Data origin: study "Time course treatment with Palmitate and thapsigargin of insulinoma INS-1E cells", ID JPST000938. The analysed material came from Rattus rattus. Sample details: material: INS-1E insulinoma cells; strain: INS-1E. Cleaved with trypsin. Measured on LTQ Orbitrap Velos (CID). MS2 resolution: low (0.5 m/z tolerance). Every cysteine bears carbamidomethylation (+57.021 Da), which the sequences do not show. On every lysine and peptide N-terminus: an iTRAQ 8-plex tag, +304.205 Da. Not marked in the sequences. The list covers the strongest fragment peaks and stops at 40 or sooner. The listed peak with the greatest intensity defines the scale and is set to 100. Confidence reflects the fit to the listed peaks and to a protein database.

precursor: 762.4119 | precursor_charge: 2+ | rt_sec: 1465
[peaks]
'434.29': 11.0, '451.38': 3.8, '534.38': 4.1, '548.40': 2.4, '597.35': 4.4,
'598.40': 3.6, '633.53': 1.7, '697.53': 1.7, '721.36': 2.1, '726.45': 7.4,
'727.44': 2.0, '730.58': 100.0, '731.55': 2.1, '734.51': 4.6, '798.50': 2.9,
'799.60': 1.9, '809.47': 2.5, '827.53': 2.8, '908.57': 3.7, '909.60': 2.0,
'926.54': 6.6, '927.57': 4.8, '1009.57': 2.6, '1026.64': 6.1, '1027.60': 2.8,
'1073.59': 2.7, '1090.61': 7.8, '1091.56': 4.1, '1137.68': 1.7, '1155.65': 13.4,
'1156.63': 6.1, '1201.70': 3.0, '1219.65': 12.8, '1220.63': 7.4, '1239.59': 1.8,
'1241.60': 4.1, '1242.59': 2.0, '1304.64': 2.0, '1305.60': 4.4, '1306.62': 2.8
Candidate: EYETVM(ox)K (0.99)
Molecular formula: C53[13C]14H110N14[15N]2O21S | Precursor error: -4.6 ppm | Bonds covered: 6 of 6 | From protein: Cleavage stimulation factor subunit 3 (Cstf3, F1M4W7) | Measured neutral mass: 1522.809 Da | Residues the ladder does not order: none
Identified fragments: b1 (434.29), y1 (451.38), b2 (597.35), y2 (598.40), y3 (697.53), b3 (726.45), b3 isotope (727.44), y4 (798.50), y4 isotope (799.60), b4-H2O (809.47), b4 (827.53), b5-H2O (908.57), b5 (926.54), y6 (1090.61), y6 isotope (1091.56)